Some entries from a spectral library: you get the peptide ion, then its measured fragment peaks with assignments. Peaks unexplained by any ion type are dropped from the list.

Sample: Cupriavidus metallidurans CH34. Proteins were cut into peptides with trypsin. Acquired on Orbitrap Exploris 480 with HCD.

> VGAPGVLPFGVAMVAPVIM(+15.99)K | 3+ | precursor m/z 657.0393
157.097	40	b2
228.135	34	b3
254.150	32	int(PGV)
268.166	21	int(VAP)
294.148	40	y2
302.148	26	int(PFG)
310.213	22	int(VLP)
367.235	23	int(PGVL)
401.222	28	int(PFGV)
407.233	32	y3
539.354	49	y5-CH4SO
594.363	42	b7
603.355	100	y5
674.388	54	y6
709.462	36	y7-CH4SO
773.454	27	y7
895.504	31	b10
994.574	26	b11
Estimated confidence: firm

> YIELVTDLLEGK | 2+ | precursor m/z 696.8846
187.107	7	y2-NH3
201.123	7	int(VT)
204.134	12	y2
215.139	11	int(IE-CO)
243.133	21	int(IE)
249.159	100	a2
277.155	33	b2
315.164	8	y3-H2O
324.189	6	int(ELV-H2O)
330.166	12	int(TDL)
333.178	13	y3
342.203	6	int(ELV)
406.198	23	b3
443.250	6	int(ELVT)
446.264	16	y4
542.319	5	y5-NH3
559.345	9	y5
674.372	9	y6
775.419	26	y7
874.486	19	y8
987.567	12	y9
1116.605	18	y10
Estimated confidence: firm

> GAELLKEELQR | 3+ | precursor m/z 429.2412
175.119	100	y1
258.108	21	b3
545.306	22	y4
674.345	66	y5
802.438	40	y6
Estimated confidence: firm